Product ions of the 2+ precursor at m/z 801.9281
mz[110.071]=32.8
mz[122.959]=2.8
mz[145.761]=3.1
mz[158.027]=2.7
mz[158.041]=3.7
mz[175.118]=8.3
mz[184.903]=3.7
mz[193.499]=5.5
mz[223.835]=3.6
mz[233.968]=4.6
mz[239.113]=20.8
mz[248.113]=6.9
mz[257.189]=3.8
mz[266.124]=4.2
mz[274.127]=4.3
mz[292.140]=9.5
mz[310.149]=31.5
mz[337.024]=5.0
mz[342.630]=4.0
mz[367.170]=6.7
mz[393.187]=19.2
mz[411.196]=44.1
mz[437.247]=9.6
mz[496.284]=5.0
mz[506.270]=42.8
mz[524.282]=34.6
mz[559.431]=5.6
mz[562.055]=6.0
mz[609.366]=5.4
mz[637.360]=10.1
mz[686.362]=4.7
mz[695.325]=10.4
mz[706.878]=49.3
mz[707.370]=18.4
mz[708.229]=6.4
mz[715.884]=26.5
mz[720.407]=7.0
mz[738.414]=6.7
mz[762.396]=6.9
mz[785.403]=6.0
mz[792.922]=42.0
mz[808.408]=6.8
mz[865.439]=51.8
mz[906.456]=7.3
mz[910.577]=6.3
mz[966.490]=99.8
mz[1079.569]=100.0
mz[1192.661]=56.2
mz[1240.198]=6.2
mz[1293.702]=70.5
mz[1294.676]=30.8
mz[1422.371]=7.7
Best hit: ATHTLITGLEEYVR
Conf.: 99%
PTMs: none
Mass error: +0.2 ppm
Bond coverage: 10 of 13
From protein: Large proline-rich protein BAG6 (BAG6, P46379)
Location: 807-820
Taxon: Homo sapiens
Neutral mass: 1601.842 Da
Residues the ladder does not order: A1-T2, Y12-V13
Ions assigned: 175.118 is y1 | 437.247 is y3 | 695.325 is y5 | 808.408 is y6 | 865.439 is y7 | 966.490 is y8 | 1079.569 is y9 | 1192.661 is y10 | 1293.702 is y11 | 715.884 is y12^2+ | 310.149 is b3 | 411.196 is b4 | 524.282 is b5 | 637.360 is b6 | 738.414 is b7 | 706.878 is y12-H2O^2+ | 707.370 is y12-NH3^2+ | 292.140 is b3-H2O | 393.187 is b4-H2O | 506.270 is b5-H2O | 720.407 is b7-H2O | 496.284 is a5 | 609.366 is a6 | 792.922 is prec-H2O^2+ | 239.113 is TH internal | 110.071 is H immonium

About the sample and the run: The sample derives from Homo sapiens. Fragmentation used: HCD.